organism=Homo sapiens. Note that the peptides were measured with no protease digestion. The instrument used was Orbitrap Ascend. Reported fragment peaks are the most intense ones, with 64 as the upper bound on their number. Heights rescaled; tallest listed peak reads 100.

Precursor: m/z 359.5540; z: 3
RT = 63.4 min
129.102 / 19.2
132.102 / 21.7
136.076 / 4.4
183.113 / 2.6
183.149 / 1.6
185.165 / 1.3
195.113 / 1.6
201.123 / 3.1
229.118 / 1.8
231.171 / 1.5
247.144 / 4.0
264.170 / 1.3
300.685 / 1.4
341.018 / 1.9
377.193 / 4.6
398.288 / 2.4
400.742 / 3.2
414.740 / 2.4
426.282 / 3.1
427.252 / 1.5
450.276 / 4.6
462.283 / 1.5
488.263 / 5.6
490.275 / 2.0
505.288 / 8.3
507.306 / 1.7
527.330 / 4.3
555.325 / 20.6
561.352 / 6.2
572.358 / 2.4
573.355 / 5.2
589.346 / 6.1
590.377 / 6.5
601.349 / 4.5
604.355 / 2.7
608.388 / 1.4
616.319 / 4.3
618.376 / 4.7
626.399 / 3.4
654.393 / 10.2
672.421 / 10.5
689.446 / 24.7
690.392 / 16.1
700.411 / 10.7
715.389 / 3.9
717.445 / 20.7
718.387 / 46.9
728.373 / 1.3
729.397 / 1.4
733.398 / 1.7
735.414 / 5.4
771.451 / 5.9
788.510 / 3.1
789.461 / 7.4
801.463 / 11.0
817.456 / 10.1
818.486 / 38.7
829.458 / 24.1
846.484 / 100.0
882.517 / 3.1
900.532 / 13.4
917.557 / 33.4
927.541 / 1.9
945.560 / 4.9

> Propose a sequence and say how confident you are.
KYGRIVEVL
How sure: 99%

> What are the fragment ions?
y1 132.102, Y immonium 136.076, y2 231.171, a2 264.170, b5-H2O++ 300.685, int YGR 377.193, b7-H2O++ 414.740, int GRIV 426.282, b4-NH3 488.263, int YGRI 490.275, b4 505.288, y5 572.358, a5 590.377, b5-NH3 601.349, b5 618.376, a6 689.446, b6-NH3 700.411, b6 717.445, a7 818.486, b7-NH3 829.458, b7 846.484, a8 917.557, b8-H2O 927.541, b8 945.560

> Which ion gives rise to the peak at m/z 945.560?
Peak at m/z 945.560, assigned b8: the first 8 residues (KYGRIVEV), charge 1+.